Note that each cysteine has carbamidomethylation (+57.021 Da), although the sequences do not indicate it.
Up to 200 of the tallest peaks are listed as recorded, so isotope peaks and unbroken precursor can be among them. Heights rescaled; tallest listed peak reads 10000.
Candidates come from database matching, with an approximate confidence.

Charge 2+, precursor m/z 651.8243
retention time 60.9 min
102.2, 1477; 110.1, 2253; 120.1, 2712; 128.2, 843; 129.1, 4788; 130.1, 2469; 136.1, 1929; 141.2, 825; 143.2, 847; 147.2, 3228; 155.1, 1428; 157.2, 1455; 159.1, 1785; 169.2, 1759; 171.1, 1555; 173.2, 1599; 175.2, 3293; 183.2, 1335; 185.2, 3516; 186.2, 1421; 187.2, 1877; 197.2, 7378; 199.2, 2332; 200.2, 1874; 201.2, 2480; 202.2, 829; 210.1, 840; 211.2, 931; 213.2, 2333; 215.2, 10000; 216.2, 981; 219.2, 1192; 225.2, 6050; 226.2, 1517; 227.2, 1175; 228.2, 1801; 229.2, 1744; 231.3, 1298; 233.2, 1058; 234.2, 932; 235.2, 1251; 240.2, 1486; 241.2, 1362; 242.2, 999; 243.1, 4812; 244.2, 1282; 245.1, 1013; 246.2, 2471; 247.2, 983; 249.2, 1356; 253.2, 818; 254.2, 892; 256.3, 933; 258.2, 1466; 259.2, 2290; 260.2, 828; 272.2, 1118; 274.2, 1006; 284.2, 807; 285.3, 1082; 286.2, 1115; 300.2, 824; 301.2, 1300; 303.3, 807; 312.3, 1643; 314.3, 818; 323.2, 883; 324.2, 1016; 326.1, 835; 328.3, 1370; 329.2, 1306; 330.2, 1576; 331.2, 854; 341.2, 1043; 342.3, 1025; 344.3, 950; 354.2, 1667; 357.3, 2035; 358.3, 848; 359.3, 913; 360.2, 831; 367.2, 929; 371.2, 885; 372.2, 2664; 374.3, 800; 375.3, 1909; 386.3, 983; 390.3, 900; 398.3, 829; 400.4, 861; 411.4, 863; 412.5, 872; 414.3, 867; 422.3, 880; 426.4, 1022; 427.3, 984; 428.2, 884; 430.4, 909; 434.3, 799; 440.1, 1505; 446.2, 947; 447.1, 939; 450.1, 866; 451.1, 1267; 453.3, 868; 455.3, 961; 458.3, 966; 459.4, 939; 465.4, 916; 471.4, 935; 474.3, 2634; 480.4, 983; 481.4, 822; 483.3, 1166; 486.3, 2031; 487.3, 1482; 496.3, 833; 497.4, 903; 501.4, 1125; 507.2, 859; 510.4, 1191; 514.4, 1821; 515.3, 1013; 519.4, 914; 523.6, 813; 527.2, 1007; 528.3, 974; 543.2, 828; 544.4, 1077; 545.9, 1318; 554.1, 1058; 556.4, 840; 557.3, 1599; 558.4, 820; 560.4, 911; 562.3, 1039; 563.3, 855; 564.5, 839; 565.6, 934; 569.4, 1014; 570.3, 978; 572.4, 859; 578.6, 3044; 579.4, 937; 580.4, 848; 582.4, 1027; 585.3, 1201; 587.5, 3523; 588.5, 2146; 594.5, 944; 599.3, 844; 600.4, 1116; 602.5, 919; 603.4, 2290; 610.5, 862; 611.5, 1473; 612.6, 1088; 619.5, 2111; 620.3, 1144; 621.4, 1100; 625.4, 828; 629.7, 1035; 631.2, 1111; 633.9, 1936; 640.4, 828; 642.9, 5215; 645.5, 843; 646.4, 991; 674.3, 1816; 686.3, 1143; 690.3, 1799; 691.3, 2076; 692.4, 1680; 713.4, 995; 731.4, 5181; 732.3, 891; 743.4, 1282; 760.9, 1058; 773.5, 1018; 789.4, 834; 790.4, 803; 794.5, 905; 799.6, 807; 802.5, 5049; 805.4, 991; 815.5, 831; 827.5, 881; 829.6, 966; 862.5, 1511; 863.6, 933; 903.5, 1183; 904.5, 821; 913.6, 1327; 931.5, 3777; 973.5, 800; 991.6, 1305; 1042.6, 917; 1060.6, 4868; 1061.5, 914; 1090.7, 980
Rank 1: [+42.0106]-SLEEAGAEVEVK (uncertain, 60%)
Annotated peaks: y1-H2O = 129.1 | y1 = 147.2 | a2 = 215.2 | b2-H2O = 225.2 | y2-H2O = 228.2 | b2 = 243.1 | y2 = 246.2 | b3-H2O = 354.2 | b3 = 372.2 | y3 = 375.3 | y4 = 474.3 | b4-H2O = 483.3 | y11(2+) = 587.5 | y5 = 603.4 | parent-H2O(2+) = 642.9 | y6 = 674.3 | y7 = 731.4 | y7 M+1 = 732.3 | y8 = 802.5 | y9 = 931.5 | y10 = 1060.6 | y10 M+1 = 1061.5

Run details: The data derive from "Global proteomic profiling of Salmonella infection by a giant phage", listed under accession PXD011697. Sample conditions: organism: Salmonella enterica serovar Typhimurium; material: cells; medium: M9CA medium with glucose. Digestion of the proteins employed trypsin. The mass spectrometer was Orbitrap Fusion Lumos. Fragments were measured at unit resolution, so match them within 0.5 m/z.